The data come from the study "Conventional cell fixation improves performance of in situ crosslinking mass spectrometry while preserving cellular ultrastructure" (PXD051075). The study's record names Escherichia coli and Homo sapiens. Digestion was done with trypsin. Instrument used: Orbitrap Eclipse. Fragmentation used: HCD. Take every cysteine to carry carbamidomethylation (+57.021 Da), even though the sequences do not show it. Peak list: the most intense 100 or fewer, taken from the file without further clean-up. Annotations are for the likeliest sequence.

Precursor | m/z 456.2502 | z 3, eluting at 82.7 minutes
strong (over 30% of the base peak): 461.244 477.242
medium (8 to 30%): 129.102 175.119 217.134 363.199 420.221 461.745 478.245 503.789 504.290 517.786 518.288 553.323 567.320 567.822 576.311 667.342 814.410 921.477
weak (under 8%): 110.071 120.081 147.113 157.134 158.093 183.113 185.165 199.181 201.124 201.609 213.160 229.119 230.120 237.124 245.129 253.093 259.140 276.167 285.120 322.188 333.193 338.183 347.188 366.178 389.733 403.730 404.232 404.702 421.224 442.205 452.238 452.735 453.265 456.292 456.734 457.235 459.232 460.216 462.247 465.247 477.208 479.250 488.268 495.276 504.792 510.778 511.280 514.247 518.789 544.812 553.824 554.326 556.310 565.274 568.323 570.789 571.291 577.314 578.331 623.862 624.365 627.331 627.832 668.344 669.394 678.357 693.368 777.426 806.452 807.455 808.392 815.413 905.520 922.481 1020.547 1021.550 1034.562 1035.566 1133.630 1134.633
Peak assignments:
147.11	y(1)+ +K
333.19	y(2)+ +W
514.25	y(7)++
570.79	y(8)++ +L
627.33	y(9)++ +L
905.52	b(7)+
1034.56	b(8)+ +E
517.79	b(8)++
129.10	y(1)-H2O+
199.18	a(2)+
110.07	Imm-H
518.29	b(8)++ 13C
518.79	b(8)++ 13C2
571.29	y(8)++ 13C
627.83	y(9)++ 13C
1035.57	b(8)+ 13C
Best match: ILLDHEK[Propionyl]EWK
Probability correct: 0.35
Measured neutral mass: 1365.729 Da